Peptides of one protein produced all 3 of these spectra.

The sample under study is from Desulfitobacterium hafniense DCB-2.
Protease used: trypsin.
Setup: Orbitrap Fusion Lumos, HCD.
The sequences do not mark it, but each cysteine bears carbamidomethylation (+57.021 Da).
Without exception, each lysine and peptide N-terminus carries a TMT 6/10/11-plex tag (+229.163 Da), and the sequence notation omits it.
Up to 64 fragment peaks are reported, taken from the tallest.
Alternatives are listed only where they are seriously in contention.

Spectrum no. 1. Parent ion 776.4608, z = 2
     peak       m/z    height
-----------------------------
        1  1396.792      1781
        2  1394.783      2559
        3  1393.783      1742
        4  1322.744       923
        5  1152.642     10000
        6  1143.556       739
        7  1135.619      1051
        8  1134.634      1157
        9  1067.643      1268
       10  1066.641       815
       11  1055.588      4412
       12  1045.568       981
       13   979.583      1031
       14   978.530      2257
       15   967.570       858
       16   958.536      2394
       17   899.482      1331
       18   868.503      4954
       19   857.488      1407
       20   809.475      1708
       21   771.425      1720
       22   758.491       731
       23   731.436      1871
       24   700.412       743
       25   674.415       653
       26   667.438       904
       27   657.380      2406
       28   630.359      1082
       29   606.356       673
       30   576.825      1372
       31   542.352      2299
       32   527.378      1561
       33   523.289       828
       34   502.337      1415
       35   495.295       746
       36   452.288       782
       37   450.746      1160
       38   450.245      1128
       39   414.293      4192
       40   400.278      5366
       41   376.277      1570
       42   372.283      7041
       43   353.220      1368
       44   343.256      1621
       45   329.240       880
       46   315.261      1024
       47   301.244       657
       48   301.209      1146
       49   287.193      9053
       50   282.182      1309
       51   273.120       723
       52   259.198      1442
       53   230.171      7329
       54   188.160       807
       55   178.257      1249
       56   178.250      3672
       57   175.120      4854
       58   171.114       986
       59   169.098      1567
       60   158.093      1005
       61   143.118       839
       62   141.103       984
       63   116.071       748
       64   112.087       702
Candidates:
#1 GLPPTGGLGIGIDR - confident, 99%
Fragment assignments: y12 (1152.64) | b1 (287.19) | whole tag (230.17) | a2 (372.28) | b2 (400.28) | y1 (175.12) | y11 (1055.59) | y10 (958.54) | b7 (809.48) | a1 (259.20) | y9 (857.49) | y12^2 (576.83) | y12-H2O (1134.63) | y6 (630.36) | y12-NH3 (1135.62) | b9 (979.58) | y1-NH3 (158.09) | internal GL (171.11) | internal GL-CO (143.12) | internal PPTGGL (523.29) | y2-NH3 (273.12) | imm R-NH3 (112.09)

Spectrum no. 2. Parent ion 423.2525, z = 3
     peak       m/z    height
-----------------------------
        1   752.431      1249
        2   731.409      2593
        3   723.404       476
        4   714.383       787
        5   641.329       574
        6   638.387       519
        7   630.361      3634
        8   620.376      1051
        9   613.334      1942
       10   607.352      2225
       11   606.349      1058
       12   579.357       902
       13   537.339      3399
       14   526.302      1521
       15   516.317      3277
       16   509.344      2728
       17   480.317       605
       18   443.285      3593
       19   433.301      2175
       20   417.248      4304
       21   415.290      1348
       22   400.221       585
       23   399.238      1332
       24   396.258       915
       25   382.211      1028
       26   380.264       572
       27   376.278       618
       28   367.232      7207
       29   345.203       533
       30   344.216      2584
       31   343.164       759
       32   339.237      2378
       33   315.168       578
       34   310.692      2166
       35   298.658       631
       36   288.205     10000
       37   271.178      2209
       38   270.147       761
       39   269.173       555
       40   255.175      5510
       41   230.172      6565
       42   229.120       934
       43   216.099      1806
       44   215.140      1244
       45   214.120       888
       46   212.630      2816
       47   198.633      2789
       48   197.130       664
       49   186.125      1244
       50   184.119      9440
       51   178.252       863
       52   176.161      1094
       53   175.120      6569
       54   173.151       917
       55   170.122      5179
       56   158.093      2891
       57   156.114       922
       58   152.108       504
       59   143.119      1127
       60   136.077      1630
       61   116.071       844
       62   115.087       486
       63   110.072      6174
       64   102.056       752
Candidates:
#1 HGLTNVELR - confident, 99%
Fragment assignments: y2 (288.21) | b1^2 (184.12) | b1 (367.23) | y1 (175.12) | whole tag (230.17) | imm H (110.07) | y3 (417.25) | y5 (630.36) | b3 (537.34) | y4 (516.32) | y1-NH3 (158.09) | b2^2 (212.63) | a3 (509.34) | y6 (731.41) | a1 (339.24) | y2-NH3 (271.18) | b4-H2O^2 (310.69) | y5-NH3 (613.33) | internal TN (216.10) | y3-H2O (399.24) | b5 (752.43) | internal NV-CO (186.13) | internal LT (215.14) | b4-H2O (620.38) | internal VE (229.12) | a2 (396.26) | internal NV (214.12) | y6-NH3 (714.38) | internal NVE (343.16) | imm E (102.06) | internal LT-H2O (197.13) | y3-NH3 (400.22) | internal TNV (315.17) | b3^2 (269.17) | b4 (638.39)

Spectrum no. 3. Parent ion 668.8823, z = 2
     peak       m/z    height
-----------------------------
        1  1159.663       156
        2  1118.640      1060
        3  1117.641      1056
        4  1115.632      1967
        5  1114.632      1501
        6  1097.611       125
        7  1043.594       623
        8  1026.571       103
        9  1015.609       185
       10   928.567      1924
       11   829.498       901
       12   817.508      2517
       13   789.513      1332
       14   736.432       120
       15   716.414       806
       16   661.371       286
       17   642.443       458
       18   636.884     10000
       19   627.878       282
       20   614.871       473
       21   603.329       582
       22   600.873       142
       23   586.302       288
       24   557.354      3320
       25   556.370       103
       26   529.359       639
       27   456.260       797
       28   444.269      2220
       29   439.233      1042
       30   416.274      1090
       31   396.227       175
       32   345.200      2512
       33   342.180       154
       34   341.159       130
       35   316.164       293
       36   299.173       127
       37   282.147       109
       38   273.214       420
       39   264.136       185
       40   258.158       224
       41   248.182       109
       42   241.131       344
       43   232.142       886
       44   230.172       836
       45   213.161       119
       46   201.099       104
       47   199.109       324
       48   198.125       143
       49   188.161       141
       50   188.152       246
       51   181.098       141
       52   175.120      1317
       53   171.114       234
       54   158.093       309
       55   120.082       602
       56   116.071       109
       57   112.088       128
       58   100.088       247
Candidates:
#1 DVILFPTM[Oxidation]R - confident, 98%
Fragment assignments: precursor-CH4SO^2 (636.88) | b3 (557.35) | b5 (817.51) | b1 (345.20) | b2 (444.27) | y8-CH4SO (928.57) | a5 (789.51) | y1 (175.12) | a2 (416.27) | y7-CH4SO (829.50) | whole tag (230.17) | y6-CH4SO (716.41) | y4-CH4SO (456.26) | a3 (529.36) | imm F (120.08) | y5-CH4SO (603.33) | y1-NH3 (158.09) | y2-CH4SO (258.16) | b7 (1015.61) | imm R-NH3 (112.09)

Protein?
Lysine--tRNA ligase (lysS, B8FZE8).

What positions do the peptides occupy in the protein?
HGLTNVELR (140-148), GLPPTGGLGIGIDR (449-462), DVILFPTMR (475-483).

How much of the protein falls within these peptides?
In residues: 32 of 488, or 7%.